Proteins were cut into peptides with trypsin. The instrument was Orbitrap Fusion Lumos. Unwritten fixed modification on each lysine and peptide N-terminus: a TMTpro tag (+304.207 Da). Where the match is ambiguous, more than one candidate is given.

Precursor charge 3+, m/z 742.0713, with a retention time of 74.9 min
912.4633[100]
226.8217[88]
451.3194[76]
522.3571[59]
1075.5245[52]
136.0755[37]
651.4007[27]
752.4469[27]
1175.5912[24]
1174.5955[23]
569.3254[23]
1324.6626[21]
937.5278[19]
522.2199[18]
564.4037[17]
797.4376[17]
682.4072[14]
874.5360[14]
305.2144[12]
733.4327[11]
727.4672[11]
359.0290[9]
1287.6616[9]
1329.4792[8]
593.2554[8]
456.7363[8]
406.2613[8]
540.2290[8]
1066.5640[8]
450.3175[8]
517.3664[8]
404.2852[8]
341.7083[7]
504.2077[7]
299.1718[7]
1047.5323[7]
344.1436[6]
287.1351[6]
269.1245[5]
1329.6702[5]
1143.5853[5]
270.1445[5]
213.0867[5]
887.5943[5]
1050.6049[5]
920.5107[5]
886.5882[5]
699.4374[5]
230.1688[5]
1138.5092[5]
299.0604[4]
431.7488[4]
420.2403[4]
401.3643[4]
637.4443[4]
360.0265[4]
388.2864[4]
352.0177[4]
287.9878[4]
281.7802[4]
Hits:
* TYLDDYVIGQTQ[+0.9840]AK (confidence 99%)
Chemical formula: C88[13C]14H160N18[15N]4O32 | Calculated monoisotopic mass: 2223.1920 Da | Precursor mass error: +0.0 ppm | Share of listed intensity explained: 61% | Precursor neutral mass: 2223.192 Da
What each peak is: 136.0755 -> immonium Y; 269.1245 -> int. GQT-H2O; 287.1351 -> int. GQT; 299.1718 -> int. IGQ; 305.2144 -> cleaved tag; 344.1436 -> int. LDD; 406.2613 -> b1+; 431.7488 -> y5-H2O++; 451.3194 -> y1+; 522.3571 -> y2+; 569.3254 -> b2+; 651.4007 -> y3+; 682.4072 -> b3+; 752.4469 -> y4+; 797.4376 -> b4+; 912.4633 -> b5+; 937.5278 -> y6+; 1047.5323 -> a6+; 1050.6049 -> y7+; 1075.5245 -> b6+; 1174.5955 -> b7+; 1175.5912 -> b7+ isotope